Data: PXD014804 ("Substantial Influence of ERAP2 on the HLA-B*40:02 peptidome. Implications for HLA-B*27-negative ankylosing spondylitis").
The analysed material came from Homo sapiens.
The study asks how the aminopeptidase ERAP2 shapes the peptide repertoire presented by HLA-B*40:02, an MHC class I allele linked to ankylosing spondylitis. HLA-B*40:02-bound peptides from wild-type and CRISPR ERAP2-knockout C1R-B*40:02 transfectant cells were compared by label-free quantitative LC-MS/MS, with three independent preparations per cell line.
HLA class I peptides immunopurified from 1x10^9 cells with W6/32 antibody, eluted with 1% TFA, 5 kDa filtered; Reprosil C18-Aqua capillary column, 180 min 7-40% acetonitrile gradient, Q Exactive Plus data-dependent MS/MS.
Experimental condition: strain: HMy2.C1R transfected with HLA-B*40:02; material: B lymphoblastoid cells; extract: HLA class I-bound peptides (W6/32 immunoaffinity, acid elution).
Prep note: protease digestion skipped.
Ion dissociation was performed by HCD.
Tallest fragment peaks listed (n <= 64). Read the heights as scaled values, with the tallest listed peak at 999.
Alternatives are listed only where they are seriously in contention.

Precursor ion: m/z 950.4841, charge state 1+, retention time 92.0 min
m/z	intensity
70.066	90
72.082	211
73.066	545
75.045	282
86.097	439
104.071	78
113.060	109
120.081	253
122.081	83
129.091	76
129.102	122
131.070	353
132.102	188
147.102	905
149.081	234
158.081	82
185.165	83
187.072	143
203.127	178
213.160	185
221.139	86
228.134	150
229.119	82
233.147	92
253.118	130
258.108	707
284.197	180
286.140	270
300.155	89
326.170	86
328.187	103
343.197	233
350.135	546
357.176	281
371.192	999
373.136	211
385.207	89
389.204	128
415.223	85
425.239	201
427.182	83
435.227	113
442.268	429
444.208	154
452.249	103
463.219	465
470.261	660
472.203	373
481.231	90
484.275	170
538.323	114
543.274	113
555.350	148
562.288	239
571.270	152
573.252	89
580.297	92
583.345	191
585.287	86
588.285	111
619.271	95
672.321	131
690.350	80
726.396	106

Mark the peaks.
Imm-V at 72.082; Imm-L/I at 86.097; Imm-F at 120.081; b2 at 187.072; y2 at 253.118; b3 at 258.108; internal ALV at 284.197; internal VLD at 328.187; a4 at 343.197; y3-H2O at 350.135; b4 at 371.192; a5 at 442.268; b5-H2O at 452.249; y4-H2O at 463.219; b5 at 470.261; y4 at 481.231; a6 at 555.350; y5-H2O at 562.288; y5 at 580.297; b6 at 583.345

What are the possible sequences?
1) GEALVLDSF (high, 99%)

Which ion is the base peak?
The signal at m/z 371.192 corresponds to b4, namely the first 4 residues (GEAL), charge 1+.

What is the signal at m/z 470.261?
The signal at m/z 470.261 is annotated b5: the first 5 residues (GEALV), charge 1+.